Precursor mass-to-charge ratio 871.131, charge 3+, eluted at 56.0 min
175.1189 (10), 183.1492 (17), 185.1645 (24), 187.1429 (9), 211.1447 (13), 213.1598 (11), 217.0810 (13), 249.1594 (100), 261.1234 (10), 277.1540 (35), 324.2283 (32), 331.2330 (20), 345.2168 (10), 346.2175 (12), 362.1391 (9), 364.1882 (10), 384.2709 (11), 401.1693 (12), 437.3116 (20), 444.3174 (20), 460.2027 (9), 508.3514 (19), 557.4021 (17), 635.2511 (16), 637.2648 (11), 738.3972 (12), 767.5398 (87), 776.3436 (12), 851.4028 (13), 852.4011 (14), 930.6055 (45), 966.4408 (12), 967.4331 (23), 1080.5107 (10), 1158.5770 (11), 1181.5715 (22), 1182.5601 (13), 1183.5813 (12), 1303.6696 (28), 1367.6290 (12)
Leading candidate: YLSTGDVKEEEDTTIYPILLALK
ID confidence: 0.90
Runners-up: nothing close
Chemical formula: C119H191N25O40; Theoretical neutral mass: 2610.3680 Da; Intensity explained: 60%; Bonds covered: 7 of 22; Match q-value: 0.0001; From protein: Alanine/arginine aminopeptidase (AAP1, P37898); Protein positions: 470-492; Protein's organism: Saccharomyces cerevisiae; Observed mass: 2610.371 Da; Residues whose order the peaks leave open: Y1-L2, T4-I15, P17-I18, A21-K23
Marked peaks:
183.15 → int PI-CO
211.14 → int PI
217.08 → int DT
249.16 → a2
261.12 → int YP
277.15 → b2
324.23 → int PIL
331.23 → y3
364.19 → b3
384.27 → y7++
437.31 → int PILL
444.32 → y4
508.35 → int PILLA
557.40 → y5
767.54 → y7
776.34 → b14-NH3++
930.61 → y8

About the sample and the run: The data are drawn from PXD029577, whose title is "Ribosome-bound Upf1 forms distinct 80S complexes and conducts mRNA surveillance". Species: Saccharomyces cerevisiae. The protease here was trypsin.